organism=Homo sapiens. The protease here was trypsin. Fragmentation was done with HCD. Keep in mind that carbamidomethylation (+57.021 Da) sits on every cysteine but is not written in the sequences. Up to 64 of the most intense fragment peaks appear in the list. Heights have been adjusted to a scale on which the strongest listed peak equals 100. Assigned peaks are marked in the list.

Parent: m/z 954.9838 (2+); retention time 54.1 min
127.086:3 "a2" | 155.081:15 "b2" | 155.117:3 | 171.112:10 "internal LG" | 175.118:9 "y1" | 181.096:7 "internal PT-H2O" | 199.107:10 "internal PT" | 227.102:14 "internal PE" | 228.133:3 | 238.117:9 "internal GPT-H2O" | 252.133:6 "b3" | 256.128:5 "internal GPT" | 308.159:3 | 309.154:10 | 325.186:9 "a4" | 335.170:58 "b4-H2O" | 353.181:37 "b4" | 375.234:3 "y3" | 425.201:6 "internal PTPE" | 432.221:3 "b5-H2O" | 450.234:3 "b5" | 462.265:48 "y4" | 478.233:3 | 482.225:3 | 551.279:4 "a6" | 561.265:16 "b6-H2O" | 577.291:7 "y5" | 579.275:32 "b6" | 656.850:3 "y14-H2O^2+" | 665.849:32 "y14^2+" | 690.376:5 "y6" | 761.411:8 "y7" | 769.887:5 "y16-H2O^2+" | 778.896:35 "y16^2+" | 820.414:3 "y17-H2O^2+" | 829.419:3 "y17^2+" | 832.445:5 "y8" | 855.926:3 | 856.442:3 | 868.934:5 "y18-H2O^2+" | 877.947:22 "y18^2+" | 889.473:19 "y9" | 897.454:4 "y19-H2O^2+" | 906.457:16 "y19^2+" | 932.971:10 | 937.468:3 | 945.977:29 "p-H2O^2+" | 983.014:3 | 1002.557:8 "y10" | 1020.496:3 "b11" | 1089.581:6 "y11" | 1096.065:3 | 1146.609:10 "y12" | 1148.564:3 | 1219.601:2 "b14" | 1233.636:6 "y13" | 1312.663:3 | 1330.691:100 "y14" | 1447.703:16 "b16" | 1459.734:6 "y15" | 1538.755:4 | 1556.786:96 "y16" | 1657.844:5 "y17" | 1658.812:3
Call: PGPTPEPSGSLGAALDSSLR (0.99)
Chemical formula: C81H133N23O30; Error: -3.0 ppm; Order not shown by the fragments: S18-L19